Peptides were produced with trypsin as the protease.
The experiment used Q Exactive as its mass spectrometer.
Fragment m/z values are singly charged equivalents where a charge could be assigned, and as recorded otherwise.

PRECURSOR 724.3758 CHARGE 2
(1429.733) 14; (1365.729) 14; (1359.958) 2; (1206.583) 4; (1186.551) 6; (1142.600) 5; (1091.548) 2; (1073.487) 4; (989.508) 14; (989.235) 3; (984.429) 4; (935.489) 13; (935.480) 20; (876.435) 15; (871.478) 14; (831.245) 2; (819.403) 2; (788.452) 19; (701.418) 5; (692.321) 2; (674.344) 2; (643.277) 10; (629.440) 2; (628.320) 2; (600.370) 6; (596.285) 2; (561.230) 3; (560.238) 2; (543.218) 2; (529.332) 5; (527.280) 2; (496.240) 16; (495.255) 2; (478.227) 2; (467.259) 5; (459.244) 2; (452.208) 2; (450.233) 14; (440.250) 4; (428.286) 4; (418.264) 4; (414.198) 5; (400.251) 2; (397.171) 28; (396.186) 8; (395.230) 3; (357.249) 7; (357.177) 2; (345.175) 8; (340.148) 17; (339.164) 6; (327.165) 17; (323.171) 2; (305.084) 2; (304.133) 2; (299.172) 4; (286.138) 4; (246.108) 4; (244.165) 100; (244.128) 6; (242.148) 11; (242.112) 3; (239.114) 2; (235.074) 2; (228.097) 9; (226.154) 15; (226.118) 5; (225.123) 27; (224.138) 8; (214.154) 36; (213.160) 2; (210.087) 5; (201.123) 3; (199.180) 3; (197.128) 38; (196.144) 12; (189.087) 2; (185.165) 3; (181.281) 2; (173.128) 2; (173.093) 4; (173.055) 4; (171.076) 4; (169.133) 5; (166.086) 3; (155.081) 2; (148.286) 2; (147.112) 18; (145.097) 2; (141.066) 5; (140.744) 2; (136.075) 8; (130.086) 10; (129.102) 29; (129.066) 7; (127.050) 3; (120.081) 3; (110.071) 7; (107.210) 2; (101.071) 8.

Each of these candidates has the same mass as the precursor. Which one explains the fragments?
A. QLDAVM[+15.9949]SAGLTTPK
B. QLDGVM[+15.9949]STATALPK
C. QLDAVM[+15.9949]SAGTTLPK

Candidate B, QLDGVM[+15.9949]STATALPK.

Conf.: 99%
Peaks accounted for: 147.11 -> y1 | 244.17 -> y2 | 357.25 -> y3 | 428.29 -> y4 | 529.33 -> y5 | 600.37 -> y6 | 701.42 -> y7 | 788.45 -> y8 | 935.49 -> y9 | 242.15 -> b2 | 357.18 -> b3 | 414.20 -> b4 | 129.10 -> y1-H2O | 130.09 -> y1-NH3 | 226.15 -> y2-H2O | 459.24 -> y9-H2O 2+ | 1142.60 -> y12-CH4SO | 224.14 -> b2-H2O | 225.12 -> b2-NH3 | 339.16 -> b3-H2O | 340.15 -> b3-NH3 | 396.19 -> b4-H2O | 397.17 -> b4-NH3 | 495.26 -> b5-H2O | 496.24 -> b5-NH3 | 643.28 -> b6-NH3 | 1073.49 -> b11-H2O | 101.07 -> a1 | 214.15 -> a2 | 145.10 -> internal TA-CO | 155.08 -> internal TA-H2O | 171.08 -> internal ST-H2O | 173.06 -> internal DG | 173.09 -> internal TA | 189.09 -> internal ST | 226.12 -> internal ATA-H2O | 235.07 -> internal M[+15.9949]S | 244.13 -> internal ATA | 286.14 -> internal LDG | 304.13 -> internal GVM[+15.9949] | 345.18 -> internal TATA